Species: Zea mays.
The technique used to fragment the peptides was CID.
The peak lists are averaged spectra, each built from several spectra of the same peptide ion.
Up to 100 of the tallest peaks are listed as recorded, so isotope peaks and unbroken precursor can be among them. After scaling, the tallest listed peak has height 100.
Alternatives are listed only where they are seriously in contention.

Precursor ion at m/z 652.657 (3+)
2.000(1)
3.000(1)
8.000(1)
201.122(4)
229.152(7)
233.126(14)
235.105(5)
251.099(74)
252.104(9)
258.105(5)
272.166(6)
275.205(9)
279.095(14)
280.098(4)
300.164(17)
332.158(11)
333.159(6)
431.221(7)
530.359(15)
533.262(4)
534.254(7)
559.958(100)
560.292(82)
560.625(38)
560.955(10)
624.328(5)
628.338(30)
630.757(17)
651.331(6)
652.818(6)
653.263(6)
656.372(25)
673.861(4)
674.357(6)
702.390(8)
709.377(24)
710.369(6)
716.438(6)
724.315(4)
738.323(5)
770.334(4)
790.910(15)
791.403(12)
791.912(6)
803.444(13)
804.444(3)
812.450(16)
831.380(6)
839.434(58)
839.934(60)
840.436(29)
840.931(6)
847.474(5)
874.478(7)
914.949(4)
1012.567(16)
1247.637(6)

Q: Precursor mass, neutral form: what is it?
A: In daltons, 1954.949, from (m/z − 1.00728) × 3.

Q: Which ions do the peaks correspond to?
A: [(251.099, "a2+"), (252.104, "a2+ 13C"), (275.205, "y2+"), (279.095, "b2+"), (280.098, "b2+ 13C"), (332.158, "PYA internal"), (333.159, "PYA internal 13C"), (431.221, "PYAV internal"), (530.359, "y5+"), (559.958, "y15+++"), (560.292, "y15+++ 13C"), (560.625, "y15+++ 13C2"), (560.955, "y15+++ 13C3"), (624.328, "y11++"), (673.861, "y12++"), (674.357, "y12++ 13C"), (709.377, "y13++"), (716.438, "y6+"), (790.910, "y14++"), (791.403, "y14++ 13C"), (791.912, "y14++ 13C2"), (839.434, "y15++"), (839.934, "y15++ 13C"), (840.436, "y15++ 13C2"), (840.931, "y15++ 13C3"), (847.474, "y7+"), (1247.637, "y11+")]

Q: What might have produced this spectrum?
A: DYPYAVDGLDMWAAIKK, probability 0.99